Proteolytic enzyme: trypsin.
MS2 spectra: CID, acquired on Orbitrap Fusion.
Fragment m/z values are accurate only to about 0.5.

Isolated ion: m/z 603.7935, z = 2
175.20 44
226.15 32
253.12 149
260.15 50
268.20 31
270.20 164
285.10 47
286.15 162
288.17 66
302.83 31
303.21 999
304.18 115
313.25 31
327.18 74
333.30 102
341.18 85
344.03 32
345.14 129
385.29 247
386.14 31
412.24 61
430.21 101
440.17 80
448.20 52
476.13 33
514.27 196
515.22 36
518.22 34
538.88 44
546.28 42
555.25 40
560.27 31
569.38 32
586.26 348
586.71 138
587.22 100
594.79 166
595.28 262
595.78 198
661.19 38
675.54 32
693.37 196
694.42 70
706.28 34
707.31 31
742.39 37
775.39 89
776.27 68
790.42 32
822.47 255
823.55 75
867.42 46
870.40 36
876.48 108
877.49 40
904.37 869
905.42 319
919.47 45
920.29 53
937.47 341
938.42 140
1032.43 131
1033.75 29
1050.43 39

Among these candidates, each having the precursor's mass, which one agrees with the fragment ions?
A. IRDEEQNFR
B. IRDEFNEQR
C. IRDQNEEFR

B. b and y ion matches: 9 for A, 13 for B and 7 for C.

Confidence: confident, 99%
Assignments: 175.20: y1; 253.12: b2-17; 270.20: b2; 285.10: y2-18; 286.15: y2-17; 303.21: y2; 385.29: b3; 386.14: b3 13C; 514.27: b4; 515.22: b4 13C; 546.28: y4; 594.79: p-18^2; 595.78: p-17^2; 693.37: y5; 694.42: y5 13C; 775.39: b6; 822.47: y6; 823.55: y6 13C; 876.48: a7; 904.37: b7; 905.42: b7 13C; 919.47: y7-18; 937.47: y7; 938.42: y7 13C; 1032.43: b8